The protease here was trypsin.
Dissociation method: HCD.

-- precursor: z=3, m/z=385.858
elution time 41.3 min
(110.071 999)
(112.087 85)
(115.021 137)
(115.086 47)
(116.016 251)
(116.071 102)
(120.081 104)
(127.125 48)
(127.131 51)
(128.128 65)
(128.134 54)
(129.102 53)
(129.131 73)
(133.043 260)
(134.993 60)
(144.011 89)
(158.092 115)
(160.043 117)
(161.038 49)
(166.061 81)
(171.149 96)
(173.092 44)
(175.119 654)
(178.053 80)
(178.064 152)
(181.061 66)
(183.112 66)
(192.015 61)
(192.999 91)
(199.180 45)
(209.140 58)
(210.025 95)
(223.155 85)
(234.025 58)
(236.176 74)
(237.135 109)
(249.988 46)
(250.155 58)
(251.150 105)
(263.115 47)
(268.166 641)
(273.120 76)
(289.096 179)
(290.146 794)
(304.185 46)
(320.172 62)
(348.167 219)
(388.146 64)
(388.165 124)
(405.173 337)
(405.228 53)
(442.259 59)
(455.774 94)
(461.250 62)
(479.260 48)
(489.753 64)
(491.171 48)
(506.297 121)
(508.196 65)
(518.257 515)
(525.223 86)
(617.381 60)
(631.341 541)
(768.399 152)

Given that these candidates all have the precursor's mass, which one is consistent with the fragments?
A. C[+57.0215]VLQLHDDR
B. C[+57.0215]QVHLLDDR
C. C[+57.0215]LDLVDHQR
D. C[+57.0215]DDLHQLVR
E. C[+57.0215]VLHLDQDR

Which one? B, C[+57.0215]QVHLLDDR. Tally of matched b and y ions: 3 for A, 10 for B, 1 for C, 1 for D and 2 for E.

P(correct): 0.99
Labelled peaks:
110.071 → imm. H
112.087 → imm. R-NH3
133.043 → a1
158.092 → y1-NH3
175.119 → y1
209.140 → int VH-CO
223.155 → int HL-CO
237.135 → int VH
251.150 → int HL
263.115 → b4^2+
273.120 → y2-NH3
289.096 → b2
290.146 → y2
388.146 → y3-NH3
388.165 → b3
405.173 → y3
479.260 → int HLLD
489.753 → y8-NH3^2+
508.196 → b4-NH3
518.257 → y4
525.223 → b4
631.341 → y5
768.399 → y6